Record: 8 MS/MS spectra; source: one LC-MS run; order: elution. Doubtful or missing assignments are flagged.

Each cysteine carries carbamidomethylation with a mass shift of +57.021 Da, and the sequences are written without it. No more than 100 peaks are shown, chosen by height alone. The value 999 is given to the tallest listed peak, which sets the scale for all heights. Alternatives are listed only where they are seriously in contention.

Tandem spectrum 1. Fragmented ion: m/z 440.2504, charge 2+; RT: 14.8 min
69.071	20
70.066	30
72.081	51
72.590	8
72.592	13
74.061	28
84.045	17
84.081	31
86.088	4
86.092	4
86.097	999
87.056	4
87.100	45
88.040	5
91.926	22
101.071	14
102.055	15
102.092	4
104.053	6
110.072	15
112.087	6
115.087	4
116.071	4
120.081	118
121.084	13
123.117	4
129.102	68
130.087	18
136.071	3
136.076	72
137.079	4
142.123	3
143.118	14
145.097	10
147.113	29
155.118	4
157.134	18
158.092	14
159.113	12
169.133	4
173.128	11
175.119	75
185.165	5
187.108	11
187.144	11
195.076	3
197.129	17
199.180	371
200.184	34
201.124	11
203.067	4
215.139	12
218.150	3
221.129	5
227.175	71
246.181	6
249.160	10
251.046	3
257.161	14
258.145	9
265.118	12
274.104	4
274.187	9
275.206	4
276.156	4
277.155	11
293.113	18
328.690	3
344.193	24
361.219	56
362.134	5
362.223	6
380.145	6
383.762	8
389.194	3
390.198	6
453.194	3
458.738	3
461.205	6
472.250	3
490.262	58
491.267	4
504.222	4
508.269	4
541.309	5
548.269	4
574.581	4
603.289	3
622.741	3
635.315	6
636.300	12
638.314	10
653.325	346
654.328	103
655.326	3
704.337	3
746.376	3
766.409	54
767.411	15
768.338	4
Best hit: IIYESVR (0.95)
Molecular formula: C40H66N10O12; Backbone bonds with an ion: 6 of 6; Taxon: Acetivibrio thermocellus
Assigned peaks:
- imm(L/I), 86.097
- a2, 199.180
- y5, 653.325
- y5 isotope, 654.328
- y1, 175.119
- imm(Y), 136.076
- b2, 227.175
- y4, 490.262
- y3, 361.219
- y6, 766.409
- imm(V), 72.081
- imm(L/I) isotope, 87.100
- a2 isotope, 200.184
- y3-NH3, 344.193
- internal-YE, 293.113
- imm(E-H2O), 84.045
- imm(E), 102.055
- y6 isotope, 767.411
- y2-NH3, 257.161
- y1-NH3, 158.092
- internal-SV-CO, 159.113
- y5-NH3, 636.300
- internal-YE-CO, 265.118
- internal-SV, 187.108
- internal-IY, 277.155
- internal-IY-CO, 249.160
- y2, 274.187
- y3 isotope, 362.223
- y5-H2O, 635.315
- imm(R-NH3), 112.087
- internal-YES, 380.145
- internal-YES-H2O, 362.134
- y4 isotope, 491.267
- imm(Y) isotope, 137.079
- y5 2nd isotope, 655.326
- y4-H2O, 472.250

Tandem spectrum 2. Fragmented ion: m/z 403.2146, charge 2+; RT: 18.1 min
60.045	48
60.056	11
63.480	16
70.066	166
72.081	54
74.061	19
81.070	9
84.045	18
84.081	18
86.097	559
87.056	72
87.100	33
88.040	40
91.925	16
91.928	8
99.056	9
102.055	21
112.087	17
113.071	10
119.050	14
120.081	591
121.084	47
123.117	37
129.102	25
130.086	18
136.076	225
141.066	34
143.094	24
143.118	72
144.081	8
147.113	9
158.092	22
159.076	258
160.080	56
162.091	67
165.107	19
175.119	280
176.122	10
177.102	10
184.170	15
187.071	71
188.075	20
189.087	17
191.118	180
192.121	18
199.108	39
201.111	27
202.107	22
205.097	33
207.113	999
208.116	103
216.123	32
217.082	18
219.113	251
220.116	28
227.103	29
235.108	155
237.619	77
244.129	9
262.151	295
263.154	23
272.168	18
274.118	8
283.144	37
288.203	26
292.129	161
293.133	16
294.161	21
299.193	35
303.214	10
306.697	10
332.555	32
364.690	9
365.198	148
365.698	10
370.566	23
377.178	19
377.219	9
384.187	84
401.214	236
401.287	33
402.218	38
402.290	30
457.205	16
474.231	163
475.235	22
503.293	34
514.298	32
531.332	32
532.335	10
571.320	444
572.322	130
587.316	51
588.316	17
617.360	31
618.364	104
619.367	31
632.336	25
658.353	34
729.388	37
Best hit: unknown

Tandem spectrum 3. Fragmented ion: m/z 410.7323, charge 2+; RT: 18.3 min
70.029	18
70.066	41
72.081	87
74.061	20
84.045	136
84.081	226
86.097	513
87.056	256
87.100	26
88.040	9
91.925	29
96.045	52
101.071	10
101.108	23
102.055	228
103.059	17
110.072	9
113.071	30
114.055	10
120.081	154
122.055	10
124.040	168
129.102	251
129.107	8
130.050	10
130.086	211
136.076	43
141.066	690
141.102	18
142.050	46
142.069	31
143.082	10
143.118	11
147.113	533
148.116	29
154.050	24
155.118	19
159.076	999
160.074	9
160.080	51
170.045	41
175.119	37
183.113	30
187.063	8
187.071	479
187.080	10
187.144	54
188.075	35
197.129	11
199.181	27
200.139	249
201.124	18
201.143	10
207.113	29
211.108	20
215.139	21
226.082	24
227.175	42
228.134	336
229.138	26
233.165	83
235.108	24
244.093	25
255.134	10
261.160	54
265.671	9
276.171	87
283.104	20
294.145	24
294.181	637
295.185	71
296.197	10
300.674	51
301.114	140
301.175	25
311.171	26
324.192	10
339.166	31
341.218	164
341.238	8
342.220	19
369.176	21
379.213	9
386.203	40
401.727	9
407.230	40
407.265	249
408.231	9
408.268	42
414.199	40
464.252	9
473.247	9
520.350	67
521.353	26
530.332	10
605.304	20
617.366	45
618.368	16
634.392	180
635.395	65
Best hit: GENIIFK (0.85); another sequence or form (0.15)
Molecular formula: C38H61N9O11; Backbone bonds with an ion: 5 of 6; Taxon: Coprothermobacter proteolyticus
Assigned peaks:
- a2, 159.076
- y2, 294.181
- y1, 147.113
- imm(L/I), 86.097
- b2, 187.071
- internal-NI, 228.134
- imm(N), 87.056
- y1-H2O, 129.102
- y3, 407.265
- internal-NI-CO, 200.139
- imm(E), 102.055
- imm(K-NH3), 84.081
- y1-NH3, 130.086
- y5, 634.392
- internal-NII, 341.218
- imm(F), 120.081
- b3, 301.114
- imm(E-H2O), 84.045
- y2-H2O, 276.171
- internal-IF-CO, 233.165
- y2 isotope, 295.185
- y4, 520.350
- y5 isotope, 635.395
- internal-IF, 261.160
- a2 isotope, 160.080
- y5-NH3, 617.366
- internal-II, 227.175
- y3 isotope, 408.268
- b4, 414.199
- a4, 386.203
- b2 isotope, 188.075
- y1 isotope, 148.116
- internal-II-CO, 199.181
- imm(L/I) isotope, 87.100
- internal-NI isotope, 229.138
- y4 isotope, 521.353
- internal-EN, 244.093
- internal-EN-H2O, 226.082
- imm(K), 101.108
- b3-H2O, 283.104
- internal-NII isotope, 342.220
- imm(E) isotope, 103.059
- y5-NH3 isotope, 618.368
- internal-NI-CO isotope, 201.143
- prec-H2O^2+, 401.727

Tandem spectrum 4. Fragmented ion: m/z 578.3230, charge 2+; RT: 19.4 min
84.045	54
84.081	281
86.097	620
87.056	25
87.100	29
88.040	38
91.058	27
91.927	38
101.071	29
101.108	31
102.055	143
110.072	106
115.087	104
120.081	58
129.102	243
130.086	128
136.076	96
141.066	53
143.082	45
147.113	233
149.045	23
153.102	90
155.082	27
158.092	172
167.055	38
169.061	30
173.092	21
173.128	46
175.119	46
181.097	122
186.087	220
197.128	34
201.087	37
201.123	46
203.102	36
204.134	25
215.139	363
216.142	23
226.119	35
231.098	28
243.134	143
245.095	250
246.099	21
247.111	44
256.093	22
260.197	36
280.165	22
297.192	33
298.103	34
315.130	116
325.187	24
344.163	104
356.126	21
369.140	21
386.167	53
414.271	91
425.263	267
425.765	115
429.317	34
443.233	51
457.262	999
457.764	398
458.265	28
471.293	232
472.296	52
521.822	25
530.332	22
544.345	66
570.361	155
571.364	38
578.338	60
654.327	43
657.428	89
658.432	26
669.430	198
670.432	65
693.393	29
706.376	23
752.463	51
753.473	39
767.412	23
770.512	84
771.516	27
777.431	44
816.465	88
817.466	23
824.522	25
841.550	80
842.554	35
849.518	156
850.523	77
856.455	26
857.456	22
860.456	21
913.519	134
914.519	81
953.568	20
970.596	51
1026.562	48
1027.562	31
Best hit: LEPM(ox)VVGPGIK (0.90)
Molecular formula: C52H90N12O15S; Backbone bonds with an ion: 8 of 10; Taxon: Acetivibrio thermocellus
Assigned peaks:
- y9^2+, 457.262
- imm(L/I), 86.097
- y9^2+ isotope, 457.764
- a2, 215.139
- imm(K-NH3), 84.081
- y9-CH4SO^2+, 425.263
- internal-PM(ox), 245.095
- y1-H2O, 129.102
- y1, 147.113
- y5, 471.293
- y7, 669.430
- y9-CH4SO, 849.518
- y6, 570.361
- imm(E), 102.055
- b2, 243.134
- y9, 913.519
- y1-NH3, 130.086
- y9-CH4SO^2+ isotope, 425.765
- internal-PM(ox)V, 344.163
- y4, 414.271
- y8, 816.465
- y9 isotope, 914.519
- y9-CH4SO isotope, 850.523
- y7 isotope, 670.432
- imm(E-H2O), 84.045
- y5 isotope, 472.296
- internal-PM(ox)VV, 443.233
- y8-CH4SO, 752.463
- internal-M(ox)V, 247.111
- y8-CH4SO isotope, 753.473
- y6 isotope, 571.364
- y2, 260.197
- imm(K), 101.108
- imm(L/I) isotope, 87.100
- y9^2+ 2nd isotope, 458.265
- internal-GP, 155.082
- internal-GPGI, 325.187
- a2 isotope, 216.142
- y8 isotope, 817.466
- internal-PM(ox) isotope, 246.099

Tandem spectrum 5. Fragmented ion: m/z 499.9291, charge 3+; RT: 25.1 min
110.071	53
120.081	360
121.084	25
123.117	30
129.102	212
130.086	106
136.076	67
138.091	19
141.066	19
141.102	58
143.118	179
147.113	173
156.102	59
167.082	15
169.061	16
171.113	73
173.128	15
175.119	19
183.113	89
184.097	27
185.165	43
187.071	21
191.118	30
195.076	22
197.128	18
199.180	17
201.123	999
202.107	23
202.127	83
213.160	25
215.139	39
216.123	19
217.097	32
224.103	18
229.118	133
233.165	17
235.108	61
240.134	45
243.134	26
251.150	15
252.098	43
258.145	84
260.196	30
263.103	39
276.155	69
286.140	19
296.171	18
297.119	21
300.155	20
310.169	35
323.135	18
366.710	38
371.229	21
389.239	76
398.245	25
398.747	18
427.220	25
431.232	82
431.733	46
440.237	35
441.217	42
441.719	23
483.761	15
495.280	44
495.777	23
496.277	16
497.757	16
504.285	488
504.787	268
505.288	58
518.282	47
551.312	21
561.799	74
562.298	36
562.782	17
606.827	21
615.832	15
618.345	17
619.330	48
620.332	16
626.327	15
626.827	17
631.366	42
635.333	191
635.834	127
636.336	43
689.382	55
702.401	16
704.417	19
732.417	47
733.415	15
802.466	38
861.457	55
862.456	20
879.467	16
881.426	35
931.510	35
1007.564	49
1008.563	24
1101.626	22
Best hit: DLFDPDRIHLEK (0.98)
Molecular formula: C67H104N18O21; Backbone bonds with an ion: 7 of 11; Taxon: Methanothermobacter thermautotrophicus
Assigned peaks:
- a2, 201.123
- y8^2+, 504.285
- imm(F), 120.081
- y8^2+ isotope, 504.787
- y1-H2O, 129.102
- y10^2+, 635.333
- y1, 147.113
- b2, 229.118
- y10^2+ isotope, 635.834
- y1-NH3, 130.086
- y2-H2O, 258.145
- a2 isotope, 202.127
- y3, 389.239
- y9^2+, 561.799
- y2, 276.155
- internal-FD-CO, 235.108
- y8^2+ 2nd isotope, 505.288
- imm(H), 110.071
- y8, 1007.564
- internal-PDRIH, 619.330
- internal-PDRIHL, 732.417
- y8-H2O^2+, 495.280
- y10^2+ 2nd isotope, 636.336
- internal-FD, 263.103
- internal-LE-CO, 215.139
- y9^2+ isotope, 562.298
- internal-LE, 243.134
- imm(F) isotope, 121.084
- y6^2+, 398.245
- y8 isotope, 1008.563
- y3-H2O, 371.229
- y6^2+ isotope, 398.747
- y10-H2O^2+ isotope, 626.827
- internal-PDRIH isotope, 620.332
- internal-PDRIHL isotope, 733.415
- internal-IH, 251.150
- y10-H2O^2+, 626.327

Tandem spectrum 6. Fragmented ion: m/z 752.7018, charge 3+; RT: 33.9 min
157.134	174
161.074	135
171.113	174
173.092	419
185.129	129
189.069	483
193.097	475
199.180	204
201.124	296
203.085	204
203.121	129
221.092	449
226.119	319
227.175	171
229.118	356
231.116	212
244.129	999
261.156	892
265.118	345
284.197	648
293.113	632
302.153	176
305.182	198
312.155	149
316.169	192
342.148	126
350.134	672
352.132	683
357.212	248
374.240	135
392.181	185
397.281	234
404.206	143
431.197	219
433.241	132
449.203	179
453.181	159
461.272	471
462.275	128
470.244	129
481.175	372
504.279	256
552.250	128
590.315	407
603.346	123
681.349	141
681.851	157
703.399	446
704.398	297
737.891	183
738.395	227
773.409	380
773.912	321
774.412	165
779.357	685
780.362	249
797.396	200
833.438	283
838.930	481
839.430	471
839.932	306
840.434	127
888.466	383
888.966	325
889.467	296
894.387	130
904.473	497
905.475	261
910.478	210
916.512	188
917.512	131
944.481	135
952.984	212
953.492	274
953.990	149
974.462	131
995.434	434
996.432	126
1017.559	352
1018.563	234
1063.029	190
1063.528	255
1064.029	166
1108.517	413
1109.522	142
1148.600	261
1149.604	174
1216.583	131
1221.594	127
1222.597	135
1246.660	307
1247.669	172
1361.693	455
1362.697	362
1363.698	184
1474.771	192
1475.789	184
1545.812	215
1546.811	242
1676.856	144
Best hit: unassigned

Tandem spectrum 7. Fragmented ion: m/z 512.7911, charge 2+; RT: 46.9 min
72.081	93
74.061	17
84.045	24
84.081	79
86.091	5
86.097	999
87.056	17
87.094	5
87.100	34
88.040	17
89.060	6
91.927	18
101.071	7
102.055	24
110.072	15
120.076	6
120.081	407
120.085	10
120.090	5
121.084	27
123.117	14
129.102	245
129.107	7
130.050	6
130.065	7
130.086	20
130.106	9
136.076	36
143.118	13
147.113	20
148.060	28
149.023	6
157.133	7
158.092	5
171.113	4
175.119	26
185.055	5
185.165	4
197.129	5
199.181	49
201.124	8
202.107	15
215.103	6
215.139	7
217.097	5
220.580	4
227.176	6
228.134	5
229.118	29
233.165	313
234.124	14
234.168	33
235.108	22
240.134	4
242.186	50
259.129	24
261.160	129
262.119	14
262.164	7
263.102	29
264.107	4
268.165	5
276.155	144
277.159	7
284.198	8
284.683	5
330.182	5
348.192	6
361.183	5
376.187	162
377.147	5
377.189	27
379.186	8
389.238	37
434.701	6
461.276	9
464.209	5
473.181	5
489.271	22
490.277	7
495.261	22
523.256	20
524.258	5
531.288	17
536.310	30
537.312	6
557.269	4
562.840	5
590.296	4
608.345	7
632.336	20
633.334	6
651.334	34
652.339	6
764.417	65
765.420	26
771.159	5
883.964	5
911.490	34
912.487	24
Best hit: IFLDFLKE (0.98)
Molecular formula: C51H77N9O13; Backbone bonds with an ion: 7 of 7; Taxon: Coprothermobacter proteolyticus
Assigned peaks:
- imm(L/I), 86.097
- imm(F), 120.081
- a2, 233.165
- internal-FLD, 376.187
- y2, 276.155
- b2, 261.160
- imm(K-NH3), 84.081
- y6, 764.417
- internal-LK, 242.186
- y3, 389.238
- y5, 651.334
- y7, 911.490
- imm(L/I) isotope, 87.100
- a2 isotope, 234.168
- y4, 536.310
- internal-LD, 229.118
- internal-DF, 263.102
- y1, 148.060
- internal-FLD isotope, 377.189
- imm(F) isotope, 121.084
- y6 isotope, 765.420
- imm(E), 102.055
- y7 isotope, 912.487
- imm(E-H2O), 84.045
- y2-NH3, 259.129
- internal-DF-CO, 235.108
- b4, 489.271
- internal-FLDF, 523.256
- imm(D), 88.040
- a4, 461.276
- internal-LD-CO, 201.124
- y2 isotope, 277.159
- b2 isotope, 262.164
- b4 isotope, 490.277
- y5 isotope, 652.339
- y1-H2O, 130.050
- y4 isotope, 537.312
- internal-FLDF isotope, 524.258
- internal-DF isotope, 264.107

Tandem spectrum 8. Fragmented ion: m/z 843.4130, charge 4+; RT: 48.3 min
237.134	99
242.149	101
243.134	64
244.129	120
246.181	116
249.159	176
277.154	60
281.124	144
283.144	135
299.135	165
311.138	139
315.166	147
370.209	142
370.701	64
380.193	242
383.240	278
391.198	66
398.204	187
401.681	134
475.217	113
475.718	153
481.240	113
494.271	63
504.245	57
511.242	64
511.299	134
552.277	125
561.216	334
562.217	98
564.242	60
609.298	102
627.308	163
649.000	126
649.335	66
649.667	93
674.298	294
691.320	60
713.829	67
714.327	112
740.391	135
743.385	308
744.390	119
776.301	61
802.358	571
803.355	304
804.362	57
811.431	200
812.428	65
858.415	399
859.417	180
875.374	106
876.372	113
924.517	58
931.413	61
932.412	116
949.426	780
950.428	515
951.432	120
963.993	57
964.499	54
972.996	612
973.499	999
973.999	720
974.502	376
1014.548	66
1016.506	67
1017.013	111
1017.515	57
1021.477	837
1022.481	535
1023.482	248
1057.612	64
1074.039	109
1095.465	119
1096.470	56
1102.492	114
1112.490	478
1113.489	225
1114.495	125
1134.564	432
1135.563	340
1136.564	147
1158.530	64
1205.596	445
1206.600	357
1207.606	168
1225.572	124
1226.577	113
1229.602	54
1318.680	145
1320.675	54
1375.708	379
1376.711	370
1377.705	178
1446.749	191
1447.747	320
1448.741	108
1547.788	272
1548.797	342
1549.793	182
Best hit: no confident match

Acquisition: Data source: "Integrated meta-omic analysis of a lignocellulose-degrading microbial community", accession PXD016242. Cleaved with trypsin. Spectra were acquired by HCD fragmentation; the instrument was Q Exactive.